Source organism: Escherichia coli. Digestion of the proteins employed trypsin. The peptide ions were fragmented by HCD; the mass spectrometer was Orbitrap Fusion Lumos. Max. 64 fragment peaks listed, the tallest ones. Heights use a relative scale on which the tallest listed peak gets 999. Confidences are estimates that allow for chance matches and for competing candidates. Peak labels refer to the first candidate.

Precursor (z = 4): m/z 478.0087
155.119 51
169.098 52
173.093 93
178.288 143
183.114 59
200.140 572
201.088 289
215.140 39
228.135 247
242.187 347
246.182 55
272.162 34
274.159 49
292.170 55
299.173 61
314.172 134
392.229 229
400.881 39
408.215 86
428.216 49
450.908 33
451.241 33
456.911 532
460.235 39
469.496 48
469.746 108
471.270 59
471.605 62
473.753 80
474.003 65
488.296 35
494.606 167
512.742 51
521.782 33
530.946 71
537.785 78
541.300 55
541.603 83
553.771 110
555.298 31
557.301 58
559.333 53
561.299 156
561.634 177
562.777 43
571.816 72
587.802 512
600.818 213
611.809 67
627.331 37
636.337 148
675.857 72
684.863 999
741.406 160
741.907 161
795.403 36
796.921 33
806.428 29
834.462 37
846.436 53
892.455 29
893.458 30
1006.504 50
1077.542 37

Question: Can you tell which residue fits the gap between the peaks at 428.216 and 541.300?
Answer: Gap 113.084: leucine or isoleucine (L/I), residue mass 113.084.

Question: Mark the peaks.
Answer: y2 = 246.182, y7 = 834.462, y9²⁺ = 521.782, y10²⁺ = 557.301, y11²⁺ = 600.818, y11³⁺ = 400.881, y12²⁺ = 636.337, y13²⁺ = 684.863, y13³⁺ = 456.911, y14²⁺ = 741.406, y14³⁺ = 494.606, y16³⁺ = 561.299, b2 = 228.135, b3 = 299.173, b4 = 428.216, b5 = 541.300, y12-H2O²⁺ = 627.331, y13-H2O²⁺ = 675.857, y15-H2O²⁺ = 796.921, a2 = 200.140, parent-NH3⁴⁺ = 473.753, int. PA = 169.098, int. AE-CO = 173.093, int. AE = 201.088, int. LAE = 314.172, parent-NH3⁴⁺ iso1 = 474.003, y16³⁺ iso1 = 561.634, y14²⁺ iso1 = 741.907

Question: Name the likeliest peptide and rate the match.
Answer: {"NLAELPASAAHSHQHVVK": 0.99}

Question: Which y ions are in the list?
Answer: y2, y7, y9, y10, y11, y12, y13, y14 and y16.

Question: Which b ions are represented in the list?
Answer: b2, b3, b4 and b5.

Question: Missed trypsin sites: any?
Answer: No site was missed.

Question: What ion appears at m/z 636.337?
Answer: m/z 636.337 represents y12²⁺, namely the last 12 residues (ASAAHSHQHVVK), charge 2+.